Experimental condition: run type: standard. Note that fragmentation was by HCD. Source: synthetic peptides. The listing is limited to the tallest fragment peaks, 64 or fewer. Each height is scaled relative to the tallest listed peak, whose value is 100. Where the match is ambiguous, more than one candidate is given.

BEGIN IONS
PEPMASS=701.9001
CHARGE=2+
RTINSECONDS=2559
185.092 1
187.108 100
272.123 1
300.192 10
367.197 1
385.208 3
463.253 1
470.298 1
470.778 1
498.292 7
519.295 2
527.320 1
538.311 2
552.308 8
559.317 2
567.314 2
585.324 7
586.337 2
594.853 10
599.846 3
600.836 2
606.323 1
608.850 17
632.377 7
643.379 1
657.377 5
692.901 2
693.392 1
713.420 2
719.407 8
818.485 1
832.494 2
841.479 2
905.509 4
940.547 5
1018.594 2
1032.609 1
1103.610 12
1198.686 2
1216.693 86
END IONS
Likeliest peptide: PSSLLSKQVYLPA (99%)
Modifications: none | Precursor error: -0.8 ppm | Bond coverage: 11 of 12
Fragment annotation:
| m/z | ion |
|---|---|
| 187.108 | y2 |
| 300.192 | y3 |
| 463.253 | y4 |
| 818.485 | y7 |
| 905.509 | y8 |
| 1018.594 | y9 |
| 185.092 | b2 |
| 272.123 | b3 |
| 385.208 | b4 |
| 498.292 | b5 |
| 585.324 | b6 |
| 713.420 | b7 |
| 841.479 | b8 |
| 940.547 | b9 |
| 470.778 | b9^2+ |
| 1103.610 | b10 |
| 552.308 | b10^2+ |
| 1216.693 | b11 |
| 608.850 | b11^2+ |
| 657.377 | b12^2+ |
| 367.197 | b4-H2O |
| 567.314 | b6-H2O |
| 1198.686 | b11-H2O |
| 599.846 | b11-H2O^2+ |
| 470.298 | a5 |
| 692.901 | precursor-H2O^2+ |
| 693.392 | precursor-NH3^2+ |
| 519.295 | KQVY internal |